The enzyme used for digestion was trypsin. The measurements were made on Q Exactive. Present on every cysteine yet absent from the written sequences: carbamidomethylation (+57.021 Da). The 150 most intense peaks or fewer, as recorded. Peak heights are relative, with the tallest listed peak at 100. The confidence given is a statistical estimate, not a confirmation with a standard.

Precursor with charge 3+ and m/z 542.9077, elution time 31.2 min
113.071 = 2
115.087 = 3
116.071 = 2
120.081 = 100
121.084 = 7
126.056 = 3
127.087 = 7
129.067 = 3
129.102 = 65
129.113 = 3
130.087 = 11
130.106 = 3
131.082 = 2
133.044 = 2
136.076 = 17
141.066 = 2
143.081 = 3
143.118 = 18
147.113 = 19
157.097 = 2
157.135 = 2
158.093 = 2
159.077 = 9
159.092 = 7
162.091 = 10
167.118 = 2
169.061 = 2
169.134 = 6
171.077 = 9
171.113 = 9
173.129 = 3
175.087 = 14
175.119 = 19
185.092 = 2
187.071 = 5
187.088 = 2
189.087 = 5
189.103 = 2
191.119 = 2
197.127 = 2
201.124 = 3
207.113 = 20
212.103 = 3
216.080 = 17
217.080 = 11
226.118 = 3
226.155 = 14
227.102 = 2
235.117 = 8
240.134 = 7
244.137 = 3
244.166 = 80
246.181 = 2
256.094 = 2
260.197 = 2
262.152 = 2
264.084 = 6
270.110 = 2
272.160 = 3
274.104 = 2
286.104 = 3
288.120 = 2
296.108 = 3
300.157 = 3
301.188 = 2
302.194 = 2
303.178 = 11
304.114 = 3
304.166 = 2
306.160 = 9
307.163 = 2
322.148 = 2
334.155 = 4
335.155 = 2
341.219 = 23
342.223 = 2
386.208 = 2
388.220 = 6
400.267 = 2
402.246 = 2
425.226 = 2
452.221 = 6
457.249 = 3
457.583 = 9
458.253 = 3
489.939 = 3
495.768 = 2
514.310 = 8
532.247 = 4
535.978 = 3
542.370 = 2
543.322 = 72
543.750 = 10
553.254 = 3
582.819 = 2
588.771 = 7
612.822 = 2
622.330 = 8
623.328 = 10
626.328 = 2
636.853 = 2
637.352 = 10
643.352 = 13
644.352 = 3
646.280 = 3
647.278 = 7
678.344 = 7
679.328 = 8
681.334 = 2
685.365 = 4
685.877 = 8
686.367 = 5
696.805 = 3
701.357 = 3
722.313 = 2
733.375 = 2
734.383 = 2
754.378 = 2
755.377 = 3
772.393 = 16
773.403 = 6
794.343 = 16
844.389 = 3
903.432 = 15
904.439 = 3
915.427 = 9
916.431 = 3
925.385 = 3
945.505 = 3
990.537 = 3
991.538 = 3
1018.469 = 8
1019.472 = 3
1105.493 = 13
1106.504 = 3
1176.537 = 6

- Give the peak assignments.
  y1 (147.113), y2 (244.166), y3 (400.267), y4 (514.310), y5 (643.352), y6 (772.393), y7 (903.432), y7^2 (452.221), y8 (1018.469), y9 (1105.493), y9^2 (553.254), y10 (1176.537), y10^2 (588.771), y11^2 (646.280), y12^2 (696.805), y1-H2O (129.102), y1-NH3 (130.087), y2-H2O (226.155), y5-NH3 (626.328), y6-H2O (754.378), y6-NH3 (755.377), a2 (207.113), DAS-H2O internal (256.094), TDA-H2O internal (270.110), DAS internal (274.104), STD-H2O internal (286.104), TDA internal (288.120), STD internal (304.114), immonium F (120.081), immonium R (129.113), immonium F 13C (121.084), y1-H2O 13C (130.106), y5 13C (644.352), y6 13C (773.403), y7 13C (904.439), y8 13C (1019.472), y9 13C (1106.504)

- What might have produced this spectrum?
  FSTDASDMEENRPK
Conf.: very high

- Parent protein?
  protein-tyrosine-phosphatase (DPMN_013076, A0A9D4N782), residues 519 to 532.

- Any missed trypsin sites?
  Missed cleavages: none.